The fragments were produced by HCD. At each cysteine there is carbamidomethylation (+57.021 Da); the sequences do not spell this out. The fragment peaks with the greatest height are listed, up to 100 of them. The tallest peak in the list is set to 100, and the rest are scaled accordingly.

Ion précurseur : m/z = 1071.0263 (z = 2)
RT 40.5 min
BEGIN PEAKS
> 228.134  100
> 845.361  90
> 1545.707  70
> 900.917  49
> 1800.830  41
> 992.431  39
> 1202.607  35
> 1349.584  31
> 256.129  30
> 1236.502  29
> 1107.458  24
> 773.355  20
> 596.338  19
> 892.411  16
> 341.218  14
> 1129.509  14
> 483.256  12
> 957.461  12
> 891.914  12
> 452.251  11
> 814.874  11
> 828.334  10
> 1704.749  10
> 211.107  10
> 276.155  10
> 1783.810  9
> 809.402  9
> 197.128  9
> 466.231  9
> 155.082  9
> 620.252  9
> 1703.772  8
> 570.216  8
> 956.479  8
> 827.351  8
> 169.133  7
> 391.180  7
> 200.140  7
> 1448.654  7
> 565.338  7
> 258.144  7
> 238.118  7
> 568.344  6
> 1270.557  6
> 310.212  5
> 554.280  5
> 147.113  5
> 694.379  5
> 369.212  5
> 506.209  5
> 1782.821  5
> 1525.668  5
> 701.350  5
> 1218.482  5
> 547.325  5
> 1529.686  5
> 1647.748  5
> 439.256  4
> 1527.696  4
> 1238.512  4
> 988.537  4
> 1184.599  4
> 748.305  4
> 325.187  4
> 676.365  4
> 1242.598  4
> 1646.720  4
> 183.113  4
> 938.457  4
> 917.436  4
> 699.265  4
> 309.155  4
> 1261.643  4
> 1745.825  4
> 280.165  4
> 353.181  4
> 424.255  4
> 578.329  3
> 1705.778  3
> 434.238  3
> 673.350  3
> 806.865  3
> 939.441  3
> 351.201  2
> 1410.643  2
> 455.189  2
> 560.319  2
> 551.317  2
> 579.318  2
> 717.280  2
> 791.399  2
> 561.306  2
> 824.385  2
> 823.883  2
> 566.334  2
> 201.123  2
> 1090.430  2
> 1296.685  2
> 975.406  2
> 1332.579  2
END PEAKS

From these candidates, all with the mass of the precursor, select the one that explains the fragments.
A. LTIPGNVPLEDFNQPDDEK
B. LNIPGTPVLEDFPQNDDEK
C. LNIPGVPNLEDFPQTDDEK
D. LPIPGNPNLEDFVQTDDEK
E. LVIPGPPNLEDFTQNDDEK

Choice B, LNIPGTPVLEDFPQNDDEK. Matched b and y ion counts: 13 for A, 23 for B, 11 for C, 4 for D and 6 for E.

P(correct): 99%
Annotated peaks:
m/z 147.113: y1
m/z 155.082: internal-PG
m/z 169.133: internal-PV-CO
m/z 197.128: internal-PV
m/z 200.140: a2
m/z 211.107: b2-NH3
m/z 228.134: b2
m/z 238.118: internal-PGT-H2O
m/z 256.129: internal-PGT
m/z 258.144: y2-H2O
m/z 276.155: y2
m/z 310.212: internal-PVL
m/z 325.187: internal-NIP
m/z 341.218: b3
m/z 353.181: internal-PGTP
m/z 369.212: internal-IPGT
m/z 391.180: y3
m/z 439.256: internal-PVLE
m/z 452.251: internal-PGTPV
m/z 455.189: internal-PQND
m/z 506.209: y4
m/z 554.280: internal-PVLED
m/z 565.338: internal-PGTPVL
m/z 568.344: a6
m/z 570.216: internal-PQNDD
m/z 578.329: b6-H2O
m/z 579.318: b6-NH3
m/z 596.338: b6
m/z 620.252: y5
m/z 676.365: b7-NH3
m/z 701.350: internal-PVLEDF
m/z 748.305: y6
m/z 773.355: y13++
m/z 814.874: y14-H2O++
m/z 823.883: y14++
m/z 824.385: y14++ isotope
m/z 827.351: y7-H2O
m/z 828.334: y7-NH3
m/z 845.361: y7
m/z 891.914: y16-H2O++
m/z 892.411: y16-NH3++
m/z 900.917: y16++
m/z 957.461: y17++
m/z 975.406: y8-NH3
m/z 992.431: y8
m/z 1090.430: y9-NH3
m/z 1107.458: y9
m/z 1218.482: y10-H2O
m/z 1236.502: y10
m/z 1296.685: b12
m/z 1349.584: y11
m/z 1448.654: y12
m/z 1527.696: y13-H2O
m/z 1545.707: y13
m/z 1703.772: y15
m/z 1782.821: y16-H2O
m/z 1783.810: y16-NH3
m/z 1800.830: y16